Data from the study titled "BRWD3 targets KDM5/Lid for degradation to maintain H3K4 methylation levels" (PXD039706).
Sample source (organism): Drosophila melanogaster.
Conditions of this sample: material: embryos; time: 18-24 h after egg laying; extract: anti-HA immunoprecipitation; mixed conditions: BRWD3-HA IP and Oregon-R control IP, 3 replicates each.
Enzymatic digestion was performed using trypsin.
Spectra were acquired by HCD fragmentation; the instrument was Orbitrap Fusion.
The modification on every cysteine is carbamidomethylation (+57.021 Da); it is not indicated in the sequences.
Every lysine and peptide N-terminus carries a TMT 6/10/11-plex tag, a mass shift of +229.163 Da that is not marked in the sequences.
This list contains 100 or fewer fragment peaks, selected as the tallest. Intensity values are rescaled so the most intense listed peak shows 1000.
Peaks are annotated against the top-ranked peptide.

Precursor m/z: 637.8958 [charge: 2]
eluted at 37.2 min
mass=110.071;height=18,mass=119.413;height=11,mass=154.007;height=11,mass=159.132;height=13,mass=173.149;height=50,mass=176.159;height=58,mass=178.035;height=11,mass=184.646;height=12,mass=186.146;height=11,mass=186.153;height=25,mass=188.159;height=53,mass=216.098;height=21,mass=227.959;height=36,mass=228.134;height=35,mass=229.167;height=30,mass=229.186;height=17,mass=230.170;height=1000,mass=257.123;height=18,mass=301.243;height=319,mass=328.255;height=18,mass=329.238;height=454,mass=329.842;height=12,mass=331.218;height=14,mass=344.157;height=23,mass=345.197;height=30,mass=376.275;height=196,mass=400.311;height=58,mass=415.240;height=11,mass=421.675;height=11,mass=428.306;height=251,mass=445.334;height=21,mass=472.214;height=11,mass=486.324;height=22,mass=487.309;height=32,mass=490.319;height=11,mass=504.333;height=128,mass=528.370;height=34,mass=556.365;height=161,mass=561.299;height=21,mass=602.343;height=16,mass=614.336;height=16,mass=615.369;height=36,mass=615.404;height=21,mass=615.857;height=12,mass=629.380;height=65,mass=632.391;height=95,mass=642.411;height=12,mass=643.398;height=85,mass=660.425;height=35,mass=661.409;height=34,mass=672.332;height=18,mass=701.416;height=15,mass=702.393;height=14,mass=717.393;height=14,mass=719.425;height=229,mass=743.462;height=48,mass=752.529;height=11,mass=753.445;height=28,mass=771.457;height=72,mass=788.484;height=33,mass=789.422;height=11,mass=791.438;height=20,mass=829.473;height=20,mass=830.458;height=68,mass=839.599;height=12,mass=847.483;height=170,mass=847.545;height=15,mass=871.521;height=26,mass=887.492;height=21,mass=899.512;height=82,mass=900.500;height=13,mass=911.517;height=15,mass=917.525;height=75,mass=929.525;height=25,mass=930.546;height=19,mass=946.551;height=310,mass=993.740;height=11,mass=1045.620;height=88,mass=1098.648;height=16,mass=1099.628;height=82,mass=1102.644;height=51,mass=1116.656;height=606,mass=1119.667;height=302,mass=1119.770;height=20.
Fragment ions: 216.098 is internal QS, 228.134 is internal VQ, 230.170 is whole tag, 257.123 is internal QQ, 301.243 is a1, 329.238 is b1, 344.157 is internal QSQ, 376.275 is y1, 400.311 is a2, 415.240 is y5-H2O 2+, 428.306 is b2, 472.214 is internal QSQQ, 486.324 is y2-H2O, 487.309 is y2-NH3, 504.333 is y2, 528.370 is a3, 556.365 is b3, 615.369 is y3-NH3, 615.404 is a4, 629.380 is p-NH3 2+, 632.391 is y3, 643.398 is b4, 701.416 is y4-H2O, 702.393 is y4-NH3, 719.425 is y4, 743.462 is a5, 753.445 is b5-H2O, 771.457 is b5, 829.473 is y5-H2O, 830.458 is y5-NH3, 847.483 is y5, 871.521 is a6, 899.512 is b6, 929.525 is y6-NH3, 946.551 is y6
Leading candidate: VVQSQQK
Match probability: 99%
Theoretical neutral mass: 1273.7760 Da
Matched intensity: 67%
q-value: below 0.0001